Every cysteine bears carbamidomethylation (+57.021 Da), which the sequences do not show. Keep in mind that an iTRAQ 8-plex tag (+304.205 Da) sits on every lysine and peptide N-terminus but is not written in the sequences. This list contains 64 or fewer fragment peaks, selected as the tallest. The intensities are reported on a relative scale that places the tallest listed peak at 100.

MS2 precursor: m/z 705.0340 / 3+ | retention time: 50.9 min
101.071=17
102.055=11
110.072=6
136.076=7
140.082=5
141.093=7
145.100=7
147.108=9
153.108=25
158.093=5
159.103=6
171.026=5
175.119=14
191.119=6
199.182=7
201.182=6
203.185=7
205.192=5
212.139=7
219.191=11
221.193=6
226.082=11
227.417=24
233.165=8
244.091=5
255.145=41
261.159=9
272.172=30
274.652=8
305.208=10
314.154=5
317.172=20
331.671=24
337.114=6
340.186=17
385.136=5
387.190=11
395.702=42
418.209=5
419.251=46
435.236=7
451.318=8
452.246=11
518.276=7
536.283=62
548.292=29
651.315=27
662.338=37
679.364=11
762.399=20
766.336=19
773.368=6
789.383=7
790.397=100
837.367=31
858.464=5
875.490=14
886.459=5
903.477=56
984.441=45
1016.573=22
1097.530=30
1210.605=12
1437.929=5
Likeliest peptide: NENQLIIFADDTYPR - 99%
PTMs: only the fixed ones | Elemental formula: C87[13C]7H145N24[15N]O30 | Mass error: +0.3 ppm | Share of listed intensity explained: 68% | Backbone bonds with an ion: 14 of 14 | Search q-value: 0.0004 | Measured neutral mass: 2112.080 Da
Peak identities:
* 101.07 = imm. Q
* 102.06 = imm. E
* 136.08 = imm. Y
* 158.09 = y1-17
* 175.12 = y1
* 226.08 = internal EN-18
* 233.17 = internal IF-28
* 244.09 = internal EN
* 255.15 = y2-17
* 261.16 = internal IF
* 272.17 = y2
* 418.21 = y3-17
* 419.25 = b1
* 435.24 = y3
* 518.28 = y4-18
* 536.28 = y4
* 548.29 = b2
* 651.32 = y5
* 662.34 = b3
* 762.40 = a4
* 766.34 = y6
* 773.37 = b4-17
* 790.40 = b4
* 837.37 = y7
* 875.49 = a5
* 886.46 = b5-17
* 903.48 = b5
* 984.44 = y8
* 1016.57 = b6
* 1097.53 = y9
* 1210.61 = y10

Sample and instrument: In terms of species, the sample is from Capra hircus. The sample: strain: Anhui white goat; material: ovary; itraq mix: prepubertal and pubertal ovaries. The enzyme used for digestion was trypsin. Note that the instrument was Q Exactive HF.